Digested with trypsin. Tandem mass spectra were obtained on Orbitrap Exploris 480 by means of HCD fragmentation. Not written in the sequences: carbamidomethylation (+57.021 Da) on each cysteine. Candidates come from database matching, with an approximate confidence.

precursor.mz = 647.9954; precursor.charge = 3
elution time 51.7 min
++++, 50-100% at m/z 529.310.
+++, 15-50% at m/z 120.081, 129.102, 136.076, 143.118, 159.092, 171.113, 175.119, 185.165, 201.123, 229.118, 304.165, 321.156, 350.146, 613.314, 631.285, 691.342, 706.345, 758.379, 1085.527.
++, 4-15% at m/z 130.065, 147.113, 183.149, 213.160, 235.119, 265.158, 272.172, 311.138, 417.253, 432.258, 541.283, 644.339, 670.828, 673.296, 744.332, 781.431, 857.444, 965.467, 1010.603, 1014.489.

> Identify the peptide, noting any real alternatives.
N[Deamidated]LLPHDPPEAVNDPSGIR
Chance of being right: 98%

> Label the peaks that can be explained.
y1 +R = 175.12; y4 +SGI = 432.26; y5 +P = 529.31; y5²⁺ = 265.16; y6 +D = 644.34; y7 +N = 758.38; y8 +V = 857.44; b2 +N[Deamidated]L = 229.12; b6 = 691.34; b9 +PPE = 1014.49; b10 +A = 1085.53; a2 = 201.12; int. AV-CO = 143.12; int. AV = 171.11; int. PH = 235.12; int. PHD = 350.15; int. PHDPPE = 673.30

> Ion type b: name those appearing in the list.
b2, b6, b9 and b10.

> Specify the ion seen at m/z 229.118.
m/z 229.118: b2, the first 2 residues (NL), charge 1+.